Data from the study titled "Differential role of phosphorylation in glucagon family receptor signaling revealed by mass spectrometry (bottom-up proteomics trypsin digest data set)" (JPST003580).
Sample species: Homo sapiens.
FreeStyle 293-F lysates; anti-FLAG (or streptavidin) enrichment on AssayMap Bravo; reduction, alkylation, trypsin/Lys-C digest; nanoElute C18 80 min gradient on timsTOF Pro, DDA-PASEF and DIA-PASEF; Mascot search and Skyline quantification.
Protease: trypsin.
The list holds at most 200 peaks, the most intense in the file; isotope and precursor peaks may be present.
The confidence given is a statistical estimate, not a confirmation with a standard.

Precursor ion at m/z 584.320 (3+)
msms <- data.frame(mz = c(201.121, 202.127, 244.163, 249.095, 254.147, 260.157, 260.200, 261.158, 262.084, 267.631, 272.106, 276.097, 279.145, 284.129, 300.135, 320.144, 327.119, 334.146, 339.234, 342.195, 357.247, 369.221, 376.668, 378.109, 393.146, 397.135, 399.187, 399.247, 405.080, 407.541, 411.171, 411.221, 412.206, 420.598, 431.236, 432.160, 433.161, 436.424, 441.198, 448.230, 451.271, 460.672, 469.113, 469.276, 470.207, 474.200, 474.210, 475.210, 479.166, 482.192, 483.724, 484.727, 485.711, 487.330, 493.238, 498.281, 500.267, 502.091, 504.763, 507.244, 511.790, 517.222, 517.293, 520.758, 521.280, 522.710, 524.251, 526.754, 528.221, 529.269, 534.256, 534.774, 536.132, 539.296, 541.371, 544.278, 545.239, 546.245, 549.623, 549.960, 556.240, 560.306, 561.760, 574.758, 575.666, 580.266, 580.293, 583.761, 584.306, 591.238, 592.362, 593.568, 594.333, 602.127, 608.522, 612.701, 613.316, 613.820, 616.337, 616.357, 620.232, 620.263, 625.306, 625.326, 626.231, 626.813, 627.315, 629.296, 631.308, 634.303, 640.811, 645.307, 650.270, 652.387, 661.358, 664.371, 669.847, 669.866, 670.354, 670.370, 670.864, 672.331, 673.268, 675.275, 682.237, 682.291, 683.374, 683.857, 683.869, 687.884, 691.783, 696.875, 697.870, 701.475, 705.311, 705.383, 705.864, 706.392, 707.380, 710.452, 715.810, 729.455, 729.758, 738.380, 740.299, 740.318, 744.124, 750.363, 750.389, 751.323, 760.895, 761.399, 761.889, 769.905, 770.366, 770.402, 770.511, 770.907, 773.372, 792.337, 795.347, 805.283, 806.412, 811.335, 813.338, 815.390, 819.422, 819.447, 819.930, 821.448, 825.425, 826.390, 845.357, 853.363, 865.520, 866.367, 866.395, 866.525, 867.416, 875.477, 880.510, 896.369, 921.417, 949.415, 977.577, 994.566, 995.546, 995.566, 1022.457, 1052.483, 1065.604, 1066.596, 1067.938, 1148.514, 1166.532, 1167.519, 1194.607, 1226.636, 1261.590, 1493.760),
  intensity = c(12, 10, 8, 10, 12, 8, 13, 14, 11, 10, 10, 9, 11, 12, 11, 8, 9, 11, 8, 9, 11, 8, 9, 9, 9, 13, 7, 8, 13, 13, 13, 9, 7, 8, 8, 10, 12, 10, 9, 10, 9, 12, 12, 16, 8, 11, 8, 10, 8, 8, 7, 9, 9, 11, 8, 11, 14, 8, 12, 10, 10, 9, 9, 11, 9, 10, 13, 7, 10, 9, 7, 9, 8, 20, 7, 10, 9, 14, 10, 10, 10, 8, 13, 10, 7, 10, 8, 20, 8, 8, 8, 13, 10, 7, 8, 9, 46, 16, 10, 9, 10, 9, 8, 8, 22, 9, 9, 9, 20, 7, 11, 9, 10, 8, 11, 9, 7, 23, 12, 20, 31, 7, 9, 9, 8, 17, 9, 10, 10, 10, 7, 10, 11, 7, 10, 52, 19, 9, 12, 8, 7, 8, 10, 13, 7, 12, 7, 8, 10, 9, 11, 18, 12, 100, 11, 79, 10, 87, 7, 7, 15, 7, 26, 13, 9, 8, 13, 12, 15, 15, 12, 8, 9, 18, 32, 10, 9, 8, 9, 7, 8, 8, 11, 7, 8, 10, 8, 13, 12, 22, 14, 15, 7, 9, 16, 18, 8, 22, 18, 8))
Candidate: LVEALC(cam)AEHQINLIK [firm]
Mods: carbamidomethylation on C6; Molecular formula: C77H131N21O23S; Calculated monoisotopic mass: 1749.9447 Da; Bond coverage: 10 of 14; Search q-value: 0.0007; Precursor neutral mass: 1749.938 Da; Order taken from the database: H9-I11, N12-L13, I14-K15
Labelled peaks: y13^2 769.91; y13^2 iso2 770.91; y13^2 iso1 770.40; y12^2 705.38; y10^2 613.32; y7 865.52; y11^2 669.87; y11^2 iso1 670.37; y13-NH3^2 761.40; int(QINL) 469.28; y10^2 iso1 613.82; y9 1065.60; y2 260.20; y14^2 819.45; int(EALC(cam)) 474.20; y4 487.33; y11-NH3^2 661.36; y13-H2O^2 760.90; y12-NH3^2 696.88; y8 994.57; y4^2 244.16; y7 iso1 866.53